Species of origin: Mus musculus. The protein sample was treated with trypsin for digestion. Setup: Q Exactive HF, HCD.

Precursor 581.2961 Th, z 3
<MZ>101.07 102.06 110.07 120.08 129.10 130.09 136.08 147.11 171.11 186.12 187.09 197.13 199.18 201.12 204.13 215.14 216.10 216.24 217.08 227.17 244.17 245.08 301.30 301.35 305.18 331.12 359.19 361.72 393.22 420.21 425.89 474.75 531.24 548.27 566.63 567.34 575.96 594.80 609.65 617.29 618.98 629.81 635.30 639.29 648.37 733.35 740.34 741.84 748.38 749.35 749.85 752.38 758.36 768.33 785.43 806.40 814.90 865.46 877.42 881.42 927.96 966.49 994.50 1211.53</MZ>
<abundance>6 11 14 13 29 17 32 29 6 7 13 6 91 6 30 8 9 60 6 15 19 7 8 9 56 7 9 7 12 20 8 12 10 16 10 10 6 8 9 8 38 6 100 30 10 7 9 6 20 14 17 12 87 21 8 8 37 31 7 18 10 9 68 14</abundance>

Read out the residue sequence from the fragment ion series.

Precursor (3+) at m/z 581.2961: neutral mass 1740.866 Da.

y series (read from the C-terminus; start 19.018, water plus a proton):
y1 147.11: +128.09 = K
y2 204.13: +57.02 = G
y3 305.18: +101.05 = T
y4 420.21: +115.03 = D
y5 548.27: +128.06 = Q
y6 635.30: +87.03 = S
y7 748.38: +113.08 = L/I
y8 877.42: +129.04 = E
From the final y ion to the full peptide (MH+): 864.45 = a gap (residues unknown)

Stepping through the b ions from the N-terminus, beginning from a proton (1.007):
b2 227.17: +226.16 = tentatively L/I + L/I
b ion 865.46: +638.29 = a gap (residues unknown)
b ion 994.50: +129.04 = E

What the steps support is <226.16><638.29>ELSQDTGK; they leave the rest open. L stands for leucine or isoleucine, which have the same mass.

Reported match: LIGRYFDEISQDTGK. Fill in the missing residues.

226.16 = LI (calculated 226.168)
638.29 = GRYFD (calculated 638.281)
Its calculated mass is 1740.868 Da, and the precursor gives 1740.866.

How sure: 99%
Annotation: Imm-Q at 101.07 | Imm-E at 102.06 | Imm-F at 120.08 | y1-H2O at 129.10 | y1-NH3 at 130.09 | Imm-Y at 136.08 | y1 at 147.11 | internal IG at 171.11 | y2-H2O at 186.12 | a2 at 199.18 | internal IS at 201.12 | y2 at 204.13 | internal SQ at 216.10 | internal DT at 217.08 | b2 at 227.17 | internal DE at 245.08 | y3 at 305.18 | internal SQD at 331.12 | y4 at 420.21 | y5-NH3 at 531.24 | y5 at 548.27 | y6-H2O at 617.29 | y6 at 635.30 | y7 at 748.38 | y13-H2O 2+ at 749.35 | y13-NH3 2+ at 749.85 | y13 2+ at 758.36 | y14 2+ at 814.90 | b7 at 865.46 | y8 at 877.42 | b8 at 994.50